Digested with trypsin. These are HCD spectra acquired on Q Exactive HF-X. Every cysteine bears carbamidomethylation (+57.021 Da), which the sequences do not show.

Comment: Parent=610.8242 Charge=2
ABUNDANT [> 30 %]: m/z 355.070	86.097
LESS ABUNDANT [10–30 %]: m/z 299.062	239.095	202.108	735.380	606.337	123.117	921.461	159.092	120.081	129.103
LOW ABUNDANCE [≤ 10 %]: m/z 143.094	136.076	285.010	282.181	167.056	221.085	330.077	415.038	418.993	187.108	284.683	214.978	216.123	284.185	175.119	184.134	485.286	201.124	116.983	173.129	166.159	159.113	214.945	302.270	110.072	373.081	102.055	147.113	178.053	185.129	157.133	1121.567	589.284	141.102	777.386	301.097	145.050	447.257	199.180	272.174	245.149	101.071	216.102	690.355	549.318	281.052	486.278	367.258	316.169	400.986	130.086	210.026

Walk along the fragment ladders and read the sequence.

A neutral mass of 1219.634 Da follows from the precursor at m/z 610.8242 with charge 2+.

y series, C-terminal residue first, counted from water plus a proton (19.018):
y1 175.119: +156.101 = R
y 549.318: +374.199 = an unassigned stretch
y 606.337: +57.019 = G
y 735.380: +129.043 = E
y 921.461: +186.081 = W
y 1121.567: +200.106 = a gap that fits L/I + S, or T + V (order open)
Subtracting the last y ion from MH+: 99.07 = V

For the b series, read from the N-terminus and start from a proton (1.007):
b2 187.108: +186.101 = a gap that fits S + V (order open)
b4 486.278: +299.170 = a gap that fits L/I + W (order open)

From b 187.108, y 1121.567 and the neutral mass: 87.03 = S
From b 187.108, y 921.461 and the neutral mass: 113.08 = L/I

Putting the steps together: VSLWEG<374.199>R. This is not a full sequence. Each L may be isoleucine.

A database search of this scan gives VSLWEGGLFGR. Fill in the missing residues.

374.199 Da is GLFG, whose residues add up to 374.195.
Total: 1219.635 Da calculated, 1219.634 Da from the precursor.

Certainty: secure, 99%
Ion assignments:
immonium L/I: 86.097
immonium E: 102.055
immonium F: 120.081
immonium W: 159.092
a2: 159.113
y1: 175.119
b2: 187.108
b3-H2O: 282.181
b4: 486.278
y5: 549.318
y6: 606.337
y7: 735.380
y8: 921.461
y10: 1121.567